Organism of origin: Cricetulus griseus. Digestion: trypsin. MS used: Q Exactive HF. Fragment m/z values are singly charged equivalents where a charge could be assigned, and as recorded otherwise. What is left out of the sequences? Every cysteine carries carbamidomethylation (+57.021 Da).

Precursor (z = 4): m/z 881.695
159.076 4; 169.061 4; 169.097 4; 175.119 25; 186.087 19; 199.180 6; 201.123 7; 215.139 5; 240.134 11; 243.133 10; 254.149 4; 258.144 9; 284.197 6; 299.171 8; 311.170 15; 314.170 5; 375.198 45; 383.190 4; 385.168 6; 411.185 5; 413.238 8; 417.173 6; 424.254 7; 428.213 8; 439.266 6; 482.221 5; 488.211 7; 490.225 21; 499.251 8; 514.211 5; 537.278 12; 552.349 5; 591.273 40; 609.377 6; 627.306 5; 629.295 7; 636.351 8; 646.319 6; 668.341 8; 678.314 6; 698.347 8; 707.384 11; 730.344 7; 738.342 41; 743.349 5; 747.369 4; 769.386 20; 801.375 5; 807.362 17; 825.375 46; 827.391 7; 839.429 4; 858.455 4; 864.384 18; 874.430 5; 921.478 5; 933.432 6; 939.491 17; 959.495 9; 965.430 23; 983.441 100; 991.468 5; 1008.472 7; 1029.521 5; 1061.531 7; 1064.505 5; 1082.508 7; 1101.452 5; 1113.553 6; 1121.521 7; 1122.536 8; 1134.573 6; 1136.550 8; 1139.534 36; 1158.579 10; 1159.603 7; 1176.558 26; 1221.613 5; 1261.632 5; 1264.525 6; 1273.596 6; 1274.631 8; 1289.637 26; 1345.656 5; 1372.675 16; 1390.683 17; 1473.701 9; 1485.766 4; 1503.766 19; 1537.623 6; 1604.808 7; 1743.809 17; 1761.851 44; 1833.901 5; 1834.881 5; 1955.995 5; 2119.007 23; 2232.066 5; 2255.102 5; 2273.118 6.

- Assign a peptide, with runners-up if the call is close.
  ANLEAFTADKDITITNDKPAAAIGVTGSFTDAER 0.99

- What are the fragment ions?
  983.44 (y9) | 825.38 (y7) | 375.20 (y3) | 738.34 (y6) | 591.27 (y5) | 1139.53 (y11) | 1176.56 (b11) | 1289.64 (b12) | 175.12 (y1) | 965.43 (y9-H2O) | 490.23 (y4) | 1503.77 (b14) | 186.09 (b2) | 864.38 (y8-H2O) | 1390.68 (b13) | 807.36 (y7-H2O) | 1372.68 (b13-H2O) | 311.17 (int. PAAA) | 240.13 (int. PAA) | 243.13 (int. LE) | 258.14 (int. GVT) | 299.17 (b3) | 499.25 (b5) | 428.21 (b4) | 1061.53 (b10) | 424.25 (int. PAAAI) | 1082.51 (y10) | 629.30 (b6-NH3) | 1604.81 (b15) | 730.34 (b7-NH3) | 201.12 (int. VT) | 1121.52 (y11-H2O) | 646.32 (b6) | 1113.55 (y32 3+) | 933.43 (b9) | 1064.51 (y10-H2O) | 411.19 (b4-NH3) | 1833.90 (b17) | 801.38 (b8-NH3) | 2255.10 (b22-NH3) | 314.17 (int. LEA) | 482.22 (b5-NH3) | 215.14 (int. IT) | 159.08 (int. TG) | 1485.77 (b14-H2O) | 747.37 (b7) | 169.06 (b2-NH3) | 169.10 (int. PA)